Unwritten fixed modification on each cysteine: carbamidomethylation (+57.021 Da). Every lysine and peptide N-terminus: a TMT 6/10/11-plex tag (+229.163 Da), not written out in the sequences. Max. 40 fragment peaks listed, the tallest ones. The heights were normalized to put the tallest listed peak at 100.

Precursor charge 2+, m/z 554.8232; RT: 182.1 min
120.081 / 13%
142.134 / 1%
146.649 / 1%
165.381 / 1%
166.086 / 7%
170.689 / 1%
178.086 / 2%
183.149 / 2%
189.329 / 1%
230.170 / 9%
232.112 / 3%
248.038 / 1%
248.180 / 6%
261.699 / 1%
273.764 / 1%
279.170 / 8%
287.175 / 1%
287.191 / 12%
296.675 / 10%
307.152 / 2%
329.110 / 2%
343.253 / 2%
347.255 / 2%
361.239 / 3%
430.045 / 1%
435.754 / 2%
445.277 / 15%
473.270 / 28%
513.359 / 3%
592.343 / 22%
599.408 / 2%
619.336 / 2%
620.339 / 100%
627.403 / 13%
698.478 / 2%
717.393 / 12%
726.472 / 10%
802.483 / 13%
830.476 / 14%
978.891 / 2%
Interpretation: GWFPILF
Confidence: secure
Formula: C56[13C]4H82N9[15N]O10
Precursor mass error: -0.1 ppm
Bonds covered: 6 of 6
Specificity: one end was not made by the enzyme
Residues the ladder does not order: none
Interpreted peaks:
* 120.08 = immonium F
* 166.09 = y1
* 230.17 = tag ion
* 279.17 = y2
* 287.19 = b1
* 445.28 = a2
* 473.27 = b2
* 592.34 = a3
* 620.34 = b3
* 717.39 = b4
* 802.48 = a5
* 830.48 = b5

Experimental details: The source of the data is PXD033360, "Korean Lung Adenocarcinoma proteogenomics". Material from Homo sapiens was analysed. The enzyme used for digestion was trypsin. Instrument = Q Exactive; fragmentation = HCD.